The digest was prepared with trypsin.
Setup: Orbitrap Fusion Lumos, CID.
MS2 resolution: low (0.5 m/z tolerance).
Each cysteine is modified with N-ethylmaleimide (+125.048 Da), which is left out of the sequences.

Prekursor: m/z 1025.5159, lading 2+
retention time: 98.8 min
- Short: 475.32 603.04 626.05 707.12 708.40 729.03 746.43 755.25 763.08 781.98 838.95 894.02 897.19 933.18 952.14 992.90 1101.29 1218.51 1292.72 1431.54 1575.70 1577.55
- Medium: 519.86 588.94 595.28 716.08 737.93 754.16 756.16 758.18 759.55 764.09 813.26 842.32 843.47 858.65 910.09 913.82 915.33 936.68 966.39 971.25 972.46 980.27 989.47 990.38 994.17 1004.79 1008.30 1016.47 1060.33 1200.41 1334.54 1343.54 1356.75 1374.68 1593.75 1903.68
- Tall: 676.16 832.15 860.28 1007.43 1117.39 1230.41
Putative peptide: AQSVASYLLGCGVSNSQIK (prob. 99%)
Modifications: only the fixed ones | Chemical formula: C88H144N24O30S | Calculated mass: 2049.0201 Da | Error: -1.4 ppm | Cleavages seen: 8 of 18 | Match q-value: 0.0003
Ion assignments:
y6	676.16
y8 +GV	832.15
y9 +C	1060.33
y10 +G	1117.39
y11 +L	1230.41
y12 +L	1343.54
y14 +SY	1593.75
b7	707.12
b10 +LLG	990.38
b11 +C	1218.51
b18	1903.68
y7-NH3	758.18
b9-H2O	915.33
b11-H2O	1200.41
b15 or y14-H2O	1575.70
p-H2O²⁺	1016.47